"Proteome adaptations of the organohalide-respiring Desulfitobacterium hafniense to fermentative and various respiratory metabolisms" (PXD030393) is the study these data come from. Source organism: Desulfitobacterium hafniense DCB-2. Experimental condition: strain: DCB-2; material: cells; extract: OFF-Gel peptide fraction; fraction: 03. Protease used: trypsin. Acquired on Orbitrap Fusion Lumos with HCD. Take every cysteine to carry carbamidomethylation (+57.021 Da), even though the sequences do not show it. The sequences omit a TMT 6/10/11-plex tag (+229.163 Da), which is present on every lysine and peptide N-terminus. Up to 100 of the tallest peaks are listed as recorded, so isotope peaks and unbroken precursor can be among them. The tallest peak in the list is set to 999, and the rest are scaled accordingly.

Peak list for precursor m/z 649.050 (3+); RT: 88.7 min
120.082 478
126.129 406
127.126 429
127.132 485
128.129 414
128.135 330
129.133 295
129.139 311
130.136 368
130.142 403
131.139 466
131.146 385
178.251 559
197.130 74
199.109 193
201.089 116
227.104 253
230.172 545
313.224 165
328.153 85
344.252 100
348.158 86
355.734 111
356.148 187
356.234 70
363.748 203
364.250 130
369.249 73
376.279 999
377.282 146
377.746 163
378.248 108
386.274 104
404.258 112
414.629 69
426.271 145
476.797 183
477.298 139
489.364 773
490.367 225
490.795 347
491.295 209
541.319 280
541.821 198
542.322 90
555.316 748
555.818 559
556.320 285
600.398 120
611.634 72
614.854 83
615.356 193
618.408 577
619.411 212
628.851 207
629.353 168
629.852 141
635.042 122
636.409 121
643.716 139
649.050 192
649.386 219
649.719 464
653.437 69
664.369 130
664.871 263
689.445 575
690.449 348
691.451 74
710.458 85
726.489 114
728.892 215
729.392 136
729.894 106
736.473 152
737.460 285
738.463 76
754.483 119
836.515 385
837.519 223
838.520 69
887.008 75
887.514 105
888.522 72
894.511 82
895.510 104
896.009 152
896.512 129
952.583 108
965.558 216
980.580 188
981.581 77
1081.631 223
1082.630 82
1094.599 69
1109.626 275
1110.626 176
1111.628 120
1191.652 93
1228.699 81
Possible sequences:
#1 RGPLTPEEFAEIK: 0.99
PTMs: only the fixed ones
Calculated mass: 1944.1086 Da
Share of listed intensity explained: 81%
Bonds covered: 10 of 12
Source protein: Metal dependent phosphohydrolase (Dhaf_3336, B8G2K4)
Taxon: Desulfitobacterium hafniense
Measured neutral mass: 1944.128 Da
Order not shown by the fragments: G2-L4
Fragment annotation: 376.279 y1, 489.364 y2, 618.408 y3, 689.445 y4, 836.515 y5, 965.558 y6, 1094.599 y7, 1191.652 y8, 386.274 b1, 653.437 b4, 754.483 b5, 377.746 b5++, 426.271 b6++, 980.580 b7, 490.795 b7++, 1109.626 b8, 555.316 b8++, 628.851 b9++, 664.369 b10++, 728.892 b11++, 600.398 y3-H2O, 636.409 b4-NH3, 736.473 b5-H2O, 737.460 b5-NH3, 726.489 a5, 952.583 a7, 1081.631 a8, 649.050 parent+++, 199.109 int(TP), 201.089 int(AE), 227.104 int(PE), 328.153 int(TPE), 348.158 int(EFA), 356.148 int(PEE), 120.082 imm(F), 230.172 whole tag, 126.129 reporter ion, 127.126 reporter ion, 127.132 reporter ion, 128.129 reporter ion, 128.135 reporter ion, 129.133 reporter ion, 129.139 reporter ion, 130.136 reporter ion, 130.142 reporter ion, 131.139 reporter ion, 131.146 reporter ion, 377.282 y1 M+1, 378.248 b5++ M+1, 490.367 y2 M+1, 491.295 b7++ M+1, 555.818 b8++ M+1, 556.320 b8++ M+2, 619.411 y3 M+1, 629.353 b9++ M+1, 629.852 b9++ M+2, 649.386 parent+++ M+1, 649.719 parent+++ M+2, 690.449 y4 M+1, 691.451 y4 M+2, 729.392 b11++ M+1, 729.894 b11++ M+2, 738.463 b5-NH3 M+1, 837.519 y5 M+1, 838.520 y5 M+2, 981.581 b7 M+1, 1082.630 a8 M+1, 1110.626 b8 M+1, 1111.628 b8 M+2